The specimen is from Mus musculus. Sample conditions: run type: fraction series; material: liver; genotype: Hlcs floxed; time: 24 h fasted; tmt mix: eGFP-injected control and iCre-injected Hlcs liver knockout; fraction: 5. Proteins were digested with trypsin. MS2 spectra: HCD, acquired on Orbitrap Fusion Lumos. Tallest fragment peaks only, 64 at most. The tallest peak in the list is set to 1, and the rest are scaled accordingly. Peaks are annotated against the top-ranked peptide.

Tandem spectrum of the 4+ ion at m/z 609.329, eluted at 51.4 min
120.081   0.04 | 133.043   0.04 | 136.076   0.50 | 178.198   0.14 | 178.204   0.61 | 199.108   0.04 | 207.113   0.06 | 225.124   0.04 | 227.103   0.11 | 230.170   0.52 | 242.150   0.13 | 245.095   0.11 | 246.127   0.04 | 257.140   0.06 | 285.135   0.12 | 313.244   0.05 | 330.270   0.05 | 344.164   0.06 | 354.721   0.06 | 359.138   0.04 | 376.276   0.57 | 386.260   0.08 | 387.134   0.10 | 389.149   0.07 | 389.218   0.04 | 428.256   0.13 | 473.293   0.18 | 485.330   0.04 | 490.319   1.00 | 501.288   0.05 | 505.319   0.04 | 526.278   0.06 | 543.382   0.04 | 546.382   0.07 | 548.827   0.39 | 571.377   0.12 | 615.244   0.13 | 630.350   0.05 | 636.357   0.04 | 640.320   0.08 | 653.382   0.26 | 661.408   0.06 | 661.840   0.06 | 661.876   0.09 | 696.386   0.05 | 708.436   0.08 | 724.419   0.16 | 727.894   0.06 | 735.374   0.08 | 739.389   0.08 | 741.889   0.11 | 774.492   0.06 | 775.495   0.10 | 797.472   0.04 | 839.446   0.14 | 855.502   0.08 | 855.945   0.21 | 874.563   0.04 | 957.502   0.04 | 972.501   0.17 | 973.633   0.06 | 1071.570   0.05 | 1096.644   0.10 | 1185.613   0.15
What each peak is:
  376.276 y1 +K(tmt)
  490.319 y2 +N
  653.382 y3 +Y
  724.419 y4 +A
  839.446 y5 +D
  242.150 b2 +LQ
  389.218 b3 +F
  526.278 b4 +H
  640.320 b5 +N
  739.389 b6 +V
  1096.644 b7 +K(tmt)
  548.827 b7++
  661.876 b9++ +PE
  741.889 b10++ +C(cam)
  855.945 b12++ +LD
  473.293 y2-NH3
  636.357 y3-NH3
  225.124 b2-NH3
  199.108 int(PE-CO)
  227.103 int(PE)
  257.140 int(FH-CO)
  285.135 int(FH)
  387.134 int(PEC(cam))
  389.149 int(C(cam)LD)
  571.377 int(NVK(tmt))
  615.244 int(PEC(cam)LD)
  708.436 int(HNVK(tmt))
  120.081 imm(F)
  133.043 imm(C(cam))
  136.076 imm(Y)
  230.170 intact tag
Peptide call: LQFHNVK(tmt)PEC(cam)LDAYNK(tmt)
Posterior probability: 99%
Calculated mass: 2433.2880 Da
Share of listed intensity explained: 67%
Cleavages seen: 13 of 15
Protein match: Protein NipSnap homolog 2 (Nipsnap2, O55126)
Residues: 71-86
Protein's organism: Mus musculus
Measured neutral mass: 2433.287 Da
Residues whose order the peaks leave open: L1-Q2, P8-E9